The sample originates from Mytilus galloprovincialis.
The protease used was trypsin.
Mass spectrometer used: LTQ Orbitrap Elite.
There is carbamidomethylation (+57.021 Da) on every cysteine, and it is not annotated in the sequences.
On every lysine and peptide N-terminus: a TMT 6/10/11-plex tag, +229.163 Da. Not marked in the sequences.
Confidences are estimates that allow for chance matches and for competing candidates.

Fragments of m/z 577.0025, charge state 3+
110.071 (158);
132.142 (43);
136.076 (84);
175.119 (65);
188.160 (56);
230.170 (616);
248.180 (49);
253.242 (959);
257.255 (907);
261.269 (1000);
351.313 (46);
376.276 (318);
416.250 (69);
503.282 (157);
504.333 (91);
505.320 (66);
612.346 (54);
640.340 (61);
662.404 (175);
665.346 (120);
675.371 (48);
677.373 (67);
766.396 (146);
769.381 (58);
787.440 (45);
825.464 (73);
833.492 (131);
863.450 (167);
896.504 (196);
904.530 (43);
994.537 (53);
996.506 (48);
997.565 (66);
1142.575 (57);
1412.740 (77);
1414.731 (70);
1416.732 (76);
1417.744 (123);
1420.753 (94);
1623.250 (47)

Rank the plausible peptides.
KMDAYGTQK [99%]

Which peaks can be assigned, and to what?
230.170 → whole tag
376.276 → y1+
896.504 → y6+
662.404 → y4+
833.492 → b3+
504.333 → y2+
136.076 → imm(Y)
825.464 → y5+
677.373 → b8++
1142.575 → y8+
904.530 → b4+

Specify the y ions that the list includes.
y1, y2, y4, y5, y6 and y8.